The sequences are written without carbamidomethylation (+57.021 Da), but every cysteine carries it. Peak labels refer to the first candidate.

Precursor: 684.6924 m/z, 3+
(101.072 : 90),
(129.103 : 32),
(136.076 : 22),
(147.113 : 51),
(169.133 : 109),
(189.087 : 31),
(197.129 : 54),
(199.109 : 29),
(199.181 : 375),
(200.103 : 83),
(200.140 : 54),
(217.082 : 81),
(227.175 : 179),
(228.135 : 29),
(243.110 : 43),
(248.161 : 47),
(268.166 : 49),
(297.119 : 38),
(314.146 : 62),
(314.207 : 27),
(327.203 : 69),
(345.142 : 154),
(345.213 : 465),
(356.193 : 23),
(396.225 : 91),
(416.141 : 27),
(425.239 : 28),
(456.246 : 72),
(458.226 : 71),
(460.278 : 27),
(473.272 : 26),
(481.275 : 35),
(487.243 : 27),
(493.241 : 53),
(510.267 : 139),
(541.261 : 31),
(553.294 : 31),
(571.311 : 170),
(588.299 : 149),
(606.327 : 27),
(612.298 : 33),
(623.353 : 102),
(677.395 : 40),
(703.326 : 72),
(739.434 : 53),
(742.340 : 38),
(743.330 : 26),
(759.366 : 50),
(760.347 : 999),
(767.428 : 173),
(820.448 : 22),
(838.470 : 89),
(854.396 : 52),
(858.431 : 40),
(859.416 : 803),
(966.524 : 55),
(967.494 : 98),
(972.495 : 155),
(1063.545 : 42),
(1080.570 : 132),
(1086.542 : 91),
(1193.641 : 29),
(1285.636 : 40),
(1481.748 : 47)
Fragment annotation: 147.113: y1 +K, 248.161: y2 +T, 345.213: y3 +P, 473.272: y4 +Q, 588.299: y5 +N[Deamidated], 703.326: y6 +D, 760.347: y7 +G, 859.416: y8 +V, 972.495: y9 +L, 1086.542: y10 +N, 1285.636: y12 +AQ, 1481.748: y14 +PV, 227.175: b2 +LI, 314.207: b3 +S, 571.311: b5 +EQ, 767.428: b7 +PV, 838.470: b8 +A, 966.524: b9 +Q, 1080.570: b10 +N, 129.103: y1-H2O, 327.203: y3-H2O, 456.246: y4-NH3, 228.135: y4-H2O++, 742.340: y7-H2O, 425.239: b4-H2O, 553.294: b5-H2O, 820.448: b8-H2O, 1063.545: b10-NH3, 199.181: a2, 739.434: a7, 169.133: PV-CO internal, 189.087: SE-CO internal, 197.129: PV internal, 199.109: PT internal, 200.103: AQ internal, 217.082: SE internal, 243.110: QN internal, 268.166: PVA internal, 314.146: AQN internal, 345.142: SEQ internal, 356.193: QNL internal, 396.225: QPVA internal, 416.141: GDN[Deamidated]Q internal, 458.226: ISEQ internal, 510.267: PVAQN internal, 623.353: PVAQNL internal, 101.072: imm Q
Rank 1: LISEQPVAQNLVGDN[Deamidated]QPTK (prob. 95%)
Elemental formula: C88H146N24O32 | Monoisotopic mass: 2051.0535 Da | Mass error: +0.9 ppm | Matched intensity: 89% | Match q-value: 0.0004 | Protein: Variant surface glycoprotein MITAT 1.2 (P26332) | Position in protein: 341-359 | Residues the ladder does not order: E4-Q5, P6-V7

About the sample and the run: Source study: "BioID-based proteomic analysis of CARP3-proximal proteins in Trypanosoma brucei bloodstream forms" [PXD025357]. The sample under study is from Trypanosoma brucei. The sample: material: cells; time: bloodstream form. Digestion enzyme: trypsin. Source instrument: Q Exactive. Fragment peaks have been charge-reduced to 1+ wherever their charge could be determined.